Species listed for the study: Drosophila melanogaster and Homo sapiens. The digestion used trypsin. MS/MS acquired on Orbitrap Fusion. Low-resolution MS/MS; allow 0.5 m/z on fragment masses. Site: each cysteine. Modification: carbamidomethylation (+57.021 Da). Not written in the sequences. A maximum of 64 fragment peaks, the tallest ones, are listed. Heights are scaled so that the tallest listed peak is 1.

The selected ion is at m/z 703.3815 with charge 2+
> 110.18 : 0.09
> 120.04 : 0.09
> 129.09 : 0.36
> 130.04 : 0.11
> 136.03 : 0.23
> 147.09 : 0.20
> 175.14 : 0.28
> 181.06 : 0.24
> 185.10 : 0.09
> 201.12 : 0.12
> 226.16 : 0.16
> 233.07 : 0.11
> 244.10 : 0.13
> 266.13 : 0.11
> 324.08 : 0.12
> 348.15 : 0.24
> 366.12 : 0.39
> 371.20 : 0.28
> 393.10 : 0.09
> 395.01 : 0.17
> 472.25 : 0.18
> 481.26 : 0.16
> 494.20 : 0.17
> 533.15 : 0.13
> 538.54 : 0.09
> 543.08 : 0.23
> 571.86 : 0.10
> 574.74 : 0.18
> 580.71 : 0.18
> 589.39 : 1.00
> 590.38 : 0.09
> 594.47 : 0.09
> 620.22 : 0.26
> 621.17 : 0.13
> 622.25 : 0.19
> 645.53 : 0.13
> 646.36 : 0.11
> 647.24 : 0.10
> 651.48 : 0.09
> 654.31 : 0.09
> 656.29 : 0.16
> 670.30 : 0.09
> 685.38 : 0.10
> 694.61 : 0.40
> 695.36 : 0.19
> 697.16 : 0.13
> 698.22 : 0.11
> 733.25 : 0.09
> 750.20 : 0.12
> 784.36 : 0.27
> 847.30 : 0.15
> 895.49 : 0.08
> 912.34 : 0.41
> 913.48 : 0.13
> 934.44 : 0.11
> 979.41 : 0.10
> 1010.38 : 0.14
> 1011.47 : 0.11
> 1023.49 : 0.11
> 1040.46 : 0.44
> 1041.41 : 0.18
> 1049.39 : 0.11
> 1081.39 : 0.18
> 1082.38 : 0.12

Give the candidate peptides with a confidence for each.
{"DLHQQQLATPVR": "99%"}

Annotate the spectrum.
immonium H (110.18) | y1+ (175.14) | a2+ (201.12) | b3-H2O+ (348.15) | b3+ (366.12) | y3+ (371.20) | y4+ (472.25) | b4+ (494.20) | y5+ (543.08) | y10++ (589.39) | b5+ (622.25) | y6+ (656.29) | precursor-H2O++ (694.61) | b6-NH3+ (733.25) | b6+ (750.20) | y7+ (784.36) | y8-NH3+ (895.49) | y8+ (912.34) | y8+ iso1 (913.48) | b8+ (934.44) | y9-NH3+ (1023.49) | y9+ (1040.46) | y9+ iso1 (1041.41)

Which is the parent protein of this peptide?
Activated Cdc42 kinase Ack (Ack, Q9VZI2, Drosophila melanogaster), residues 652 to 663.

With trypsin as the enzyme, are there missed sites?
No site was missed.